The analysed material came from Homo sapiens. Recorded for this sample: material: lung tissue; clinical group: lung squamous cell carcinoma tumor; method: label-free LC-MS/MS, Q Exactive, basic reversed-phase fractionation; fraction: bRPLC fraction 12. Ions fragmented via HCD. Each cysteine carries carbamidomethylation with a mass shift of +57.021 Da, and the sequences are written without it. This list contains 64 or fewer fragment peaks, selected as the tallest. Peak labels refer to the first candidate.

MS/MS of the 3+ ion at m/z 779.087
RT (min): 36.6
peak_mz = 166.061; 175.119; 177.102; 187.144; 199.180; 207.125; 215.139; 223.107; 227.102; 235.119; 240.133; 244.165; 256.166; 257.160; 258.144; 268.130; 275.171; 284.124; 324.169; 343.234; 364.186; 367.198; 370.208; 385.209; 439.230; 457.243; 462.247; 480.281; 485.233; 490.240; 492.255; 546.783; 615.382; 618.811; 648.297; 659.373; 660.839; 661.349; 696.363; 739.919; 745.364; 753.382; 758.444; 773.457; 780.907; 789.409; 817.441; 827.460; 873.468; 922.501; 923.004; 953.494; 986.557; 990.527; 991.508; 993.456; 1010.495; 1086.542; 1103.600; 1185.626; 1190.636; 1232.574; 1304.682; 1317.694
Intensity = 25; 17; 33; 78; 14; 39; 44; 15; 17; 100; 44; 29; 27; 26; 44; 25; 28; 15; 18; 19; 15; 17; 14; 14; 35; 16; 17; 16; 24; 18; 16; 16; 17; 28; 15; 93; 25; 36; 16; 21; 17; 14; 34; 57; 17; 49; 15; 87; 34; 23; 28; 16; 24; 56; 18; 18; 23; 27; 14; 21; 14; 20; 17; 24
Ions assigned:
275.171 → y2 +QK
659.373 → y6
758.444 → y7 +V
873.468 → y8 +D
986.557 → y9 +L
922.501 → y17++
258.144 → b2 +[+43.0058]-TL
492.255 → b4 +PH
953.494 → b8
618.811 → b11++ +GPE
789.409 → b14++ +ILD
257.160 → y2-H2O
240.133 → b2-H2O
780.907 → b14-NH3++
1086.542 → b20-NH3++
284.124 → int. GPE
385.209 → int. VPST
462.247 → int. HPNL
696.363 → int. PHPNLH
923.004 → y17++ 13C
Candidates, best first:
- [+43.0058]-TLPHPNLHGPEILDVPSTVQK (90%)
Modifications: carbamylation on the N-terminus
Elemental formula: C104H167N29O32
Monoisotopic mass: 2334.2332 Da
Intensity explained: 33%
Bond coverage: 9 of 20
Stretches of unproven order: T1-L2, P3-H4, P5-H8, G9-E11, P16-V19, Q20-K21